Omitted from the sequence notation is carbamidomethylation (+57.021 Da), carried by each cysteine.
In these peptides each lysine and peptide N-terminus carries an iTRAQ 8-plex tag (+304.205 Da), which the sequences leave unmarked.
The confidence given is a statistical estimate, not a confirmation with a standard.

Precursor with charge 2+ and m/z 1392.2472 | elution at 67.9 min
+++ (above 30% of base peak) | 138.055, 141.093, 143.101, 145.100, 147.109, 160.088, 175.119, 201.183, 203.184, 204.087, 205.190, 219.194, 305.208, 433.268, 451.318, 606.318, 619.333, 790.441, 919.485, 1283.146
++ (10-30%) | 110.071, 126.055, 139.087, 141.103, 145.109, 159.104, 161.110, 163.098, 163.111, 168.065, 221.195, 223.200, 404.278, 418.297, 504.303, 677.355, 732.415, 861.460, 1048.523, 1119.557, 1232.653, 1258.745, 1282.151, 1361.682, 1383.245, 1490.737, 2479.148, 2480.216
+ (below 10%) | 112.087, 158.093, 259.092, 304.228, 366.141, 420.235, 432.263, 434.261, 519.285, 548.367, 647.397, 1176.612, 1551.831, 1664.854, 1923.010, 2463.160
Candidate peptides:
1) QADLEKEELAEELASSLSGR - secure
Formula: C104[13C]14H199N31[15N]2O43; Calculated monoisotopic mass: 2782.4810 Da; Organism: Homo sapiens; Observed mass: 2782.480 Da; Residues the ladder does not order: L17-G19
Fragment assignments: 112.087 is R-NH3 immonium, 158.093 is y(1)-NH3, 175.119 is y(1), 432.263 is y(4), 433.268 is b(1), 504.303 is b(2), 519.285 is y(5), 606.318 is y(6), 619.333 is b(3), 677.355 is y(7), 732.415 is b(4), 790.441 is y(8), 861.460 is b(5), 919.485 is y(9), 1048.523 is y(10), 1119.557 is y(11), 1176.612 is b(16)++, 1232.653 is y(12), 1361.682 is y(13), 1383.245 is p-H2O++, 1490.737 is y(14), 1551.831 is b(8), 1923.010 is y(15)

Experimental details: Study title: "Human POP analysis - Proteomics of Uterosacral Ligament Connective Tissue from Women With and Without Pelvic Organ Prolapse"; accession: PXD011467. The biological material was derived from Homo sapiens. The sample: material: uterosacral ligament connective tissue. Enzymatic digestion was performed using trypsin. Instrument = Q Exactive.